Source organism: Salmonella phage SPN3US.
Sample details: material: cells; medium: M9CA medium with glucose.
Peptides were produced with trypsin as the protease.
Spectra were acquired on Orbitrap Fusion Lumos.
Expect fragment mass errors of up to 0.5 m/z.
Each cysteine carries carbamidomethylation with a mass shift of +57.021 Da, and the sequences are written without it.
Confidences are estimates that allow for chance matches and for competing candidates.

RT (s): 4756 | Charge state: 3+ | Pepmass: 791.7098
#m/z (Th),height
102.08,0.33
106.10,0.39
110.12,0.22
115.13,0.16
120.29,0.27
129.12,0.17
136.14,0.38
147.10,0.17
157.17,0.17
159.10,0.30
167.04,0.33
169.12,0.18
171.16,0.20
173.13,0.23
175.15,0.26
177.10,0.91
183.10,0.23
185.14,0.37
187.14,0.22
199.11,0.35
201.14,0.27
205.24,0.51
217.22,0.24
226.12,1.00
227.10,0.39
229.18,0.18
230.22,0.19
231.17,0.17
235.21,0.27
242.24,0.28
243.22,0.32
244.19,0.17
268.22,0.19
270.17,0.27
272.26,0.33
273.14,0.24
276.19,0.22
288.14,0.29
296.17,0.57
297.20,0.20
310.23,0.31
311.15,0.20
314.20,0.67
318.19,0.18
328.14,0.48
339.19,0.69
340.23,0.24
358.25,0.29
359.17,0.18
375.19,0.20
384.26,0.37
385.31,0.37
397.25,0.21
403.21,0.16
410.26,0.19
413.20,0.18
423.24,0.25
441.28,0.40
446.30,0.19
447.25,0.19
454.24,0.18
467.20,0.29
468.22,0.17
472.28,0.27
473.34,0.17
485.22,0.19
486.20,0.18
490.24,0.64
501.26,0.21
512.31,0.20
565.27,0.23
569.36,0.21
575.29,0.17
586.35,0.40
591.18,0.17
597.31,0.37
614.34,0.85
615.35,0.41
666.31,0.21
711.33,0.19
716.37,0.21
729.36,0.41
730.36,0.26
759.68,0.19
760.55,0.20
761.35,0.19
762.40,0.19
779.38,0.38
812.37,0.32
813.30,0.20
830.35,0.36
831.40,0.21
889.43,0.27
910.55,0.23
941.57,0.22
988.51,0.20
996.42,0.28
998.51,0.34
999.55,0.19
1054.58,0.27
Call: GFAPQLPETLPGTQTEDTPSEAS
Match probability: 99%
Other candidates: none found
Intensity explained: 22%; Bonds covered: 11 of 22; Residues whose order the peaks leave open: G1-F2, P4-Q5, E8-T9, P11-D17, P19-E21
Matched peaks:
- 106.10: y1
- 159.10: y2-H2O
- 177.10: y2
- 187.14: b2-H2O or b4²⁺
- 205.24: b2
- 276.19: b3
- 288.14: y3-H2O
- 375.19: y4-H2O
- 490.24: y5
- 501.26: b5
- 591.18: y6
- 597.31: b6-NH3
- 614.34: b6
- 615.35: b6 M+1
- 711.33: b7
- 941.57: b9
- 1054.58: b10